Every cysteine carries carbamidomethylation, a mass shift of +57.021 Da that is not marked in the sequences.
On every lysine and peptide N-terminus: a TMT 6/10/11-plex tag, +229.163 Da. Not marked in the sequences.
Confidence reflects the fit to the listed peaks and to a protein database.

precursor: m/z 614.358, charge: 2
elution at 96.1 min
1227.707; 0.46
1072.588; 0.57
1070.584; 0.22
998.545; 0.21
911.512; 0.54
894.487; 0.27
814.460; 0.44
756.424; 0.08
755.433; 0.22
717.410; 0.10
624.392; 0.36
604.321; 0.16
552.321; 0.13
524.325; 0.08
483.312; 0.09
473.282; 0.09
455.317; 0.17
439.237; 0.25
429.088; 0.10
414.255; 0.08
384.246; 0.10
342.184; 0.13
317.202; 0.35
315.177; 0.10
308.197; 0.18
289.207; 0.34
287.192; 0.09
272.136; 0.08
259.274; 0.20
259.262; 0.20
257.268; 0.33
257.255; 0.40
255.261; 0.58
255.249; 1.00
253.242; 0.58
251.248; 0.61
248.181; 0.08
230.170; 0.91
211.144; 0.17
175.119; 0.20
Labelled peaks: 175.12 (y1), 473.28 (y5), 604.32 (y6), 717.41 (y7), 814.46 (y8), 911.51 (y9), 317.20 (b1), 414.26 (b2), 624.39 (b4), 755.43 (b5), 272.14 (y3-NH3), 894.49 (y9-NH3), 289.21 (a1), 483.31 (a3), 1227.71 (prec), 308.20 (internal-PPL), 342.18 (internal-PLM), 439.24 (internal-PPLM), 552.32 (internal-PPLMI), 230.17 (whole tag)
Assignment: SPPLMIAGGR (99%)
Mods: only the fixed ones
Formula: C51[13C]4H95N14[15N]O14S
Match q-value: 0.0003
From protein: Flotillin (A0A3Q2G6T6)
Residues: 19-28
Species: Cyprinodon variegatus
Precursor neutral mass: 1226.701 Da

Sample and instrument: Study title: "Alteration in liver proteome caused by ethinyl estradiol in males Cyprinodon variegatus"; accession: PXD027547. The sample was taken from Cyprinodon variegatus. Cleaved with trypsin. The instrument was LTQ Orbitrap Elite.